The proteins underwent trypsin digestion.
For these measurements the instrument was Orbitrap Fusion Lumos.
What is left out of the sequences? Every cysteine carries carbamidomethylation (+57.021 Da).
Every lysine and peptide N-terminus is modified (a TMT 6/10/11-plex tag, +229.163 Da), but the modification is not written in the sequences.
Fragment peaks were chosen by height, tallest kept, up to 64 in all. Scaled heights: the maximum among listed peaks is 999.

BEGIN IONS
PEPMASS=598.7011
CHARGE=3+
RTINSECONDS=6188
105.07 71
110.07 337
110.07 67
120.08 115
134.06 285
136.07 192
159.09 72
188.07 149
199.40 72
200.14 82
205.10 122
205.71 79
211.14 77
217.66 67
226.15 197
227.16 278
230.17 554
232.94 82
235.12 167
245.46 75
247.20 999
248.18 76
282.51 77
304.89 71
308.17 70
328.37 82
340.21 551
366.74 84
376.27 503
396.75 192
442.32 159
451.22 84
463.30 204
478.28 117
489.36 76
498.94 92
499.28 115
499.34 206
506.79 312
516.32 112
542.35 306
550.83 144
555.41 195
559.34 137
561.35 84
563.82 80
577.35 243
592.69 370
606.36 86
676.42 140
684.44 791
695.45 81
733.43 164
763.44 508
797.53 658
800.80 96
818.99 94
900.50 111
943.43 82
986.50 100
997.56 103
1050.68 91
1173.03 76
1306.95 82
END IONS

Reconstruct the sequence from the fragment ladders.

The uncharged mass of the precursor at m/z 598.7011 (3+) is 1793.081 Da.

y series, C-terminal residue first, counted from water plus a proton (19.018):
y1 376.27: +357.25 = K(+229.16)
y2 463.30: +87.03 = S
y3 577.35: +114.05 = N
y4 676.42: +99.07 = V
y5 763.44: +87.02 = S
y6 900.50: +137.06 = H
y7 997.56: +97.06 = P
Final y -> MH+: 796.53 = unidentified residues

From a start of one proton (1.007), the b ions read from the N-terminal end:
b2 442.32: +441.31 = a gap (could be L/I + V, after taking off the terminal +229.16, in either order)
b3 555.41: +113.09 = L/I
b4 684.44: +129.03 = E
b5 797.53: +113.09 = L/I

From these steps alone: {441.31}LELPHSVNSK. Read L as L or I.

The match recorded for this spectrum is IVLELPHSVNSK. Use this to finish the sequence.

[+229.1629]-IV accounts for the 441.31 gap (calc. 441.315).
Peptide mass: 1793.082 Da (calculated).

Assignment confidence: secure
Identified fragments: 376.27 [y1], 463.30 [y2], 577.35 [y3], 676.42 [y4], 763.44 [y5], 900.50 [y6], 997.56 [y7], 499.28 [y7 2+], 442.32 [b2], 555.41 [b3], 684.44 [b4], 797.53 [b5], 516.32 [b7 2+], 559.34 [y3-H2O], 550.83 [b8-H2O 2+], 592.69 [precursor-H2O 3+], 110.07 [Imm-H], 230.17 [cleaved tag]